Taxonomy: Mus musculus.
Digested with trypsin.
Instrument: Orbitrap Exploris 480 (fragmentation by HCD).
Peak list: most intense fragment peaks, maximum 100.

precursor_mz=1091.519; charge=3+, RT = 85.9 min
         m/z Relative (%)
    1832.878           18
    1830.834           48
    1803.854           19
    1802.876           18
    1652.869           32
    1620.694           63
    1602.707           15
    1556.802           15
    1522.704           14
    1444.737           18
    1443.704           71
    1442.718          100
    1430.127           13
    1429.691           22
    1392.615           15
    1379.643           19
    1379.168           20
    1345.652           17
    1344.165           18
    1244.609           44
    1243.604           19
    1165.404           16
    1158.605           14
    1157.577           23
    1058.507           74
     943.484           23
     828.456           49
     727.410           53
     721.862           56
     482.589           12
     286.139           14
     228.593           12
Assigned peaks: 286.139 -> b3+; 721.862 -> y13++; 727.410 -> y6+; 828.456 -> y7+; 943.484 -> y8+; 1058.507 -> y9+; 1157.577 -> y10+; 1244.609 -> y11+; 1345.652 -> y12+; 1379.168 -> y26++; 1429.691 -> y27++; 1442.718 -> y13+; 1522.704 -> y29++; 1602.707 -> b16-H2O+; 1620.694 -> b16+; 1652.869 -> y15+; 1830.834 -> b18+
Plausible peptides:
- LDGETASDSESRAETAPLPTSVDDTPEVLNR: 0.90
Modified residues: none; Calculated monoisotopic mass: 3271.5328 Da; Backbone bonds with an ion: 13 of 30; Source protein: Phosphatidate cytidylyltransferase 2 (Cds2, Q99L43); Protein positions: 26-56; Organism: Mus musculus; Observed mass: 3271.535 Da; Order taken from the database: L1-D2, A6-A16, P17-L18, P26-R31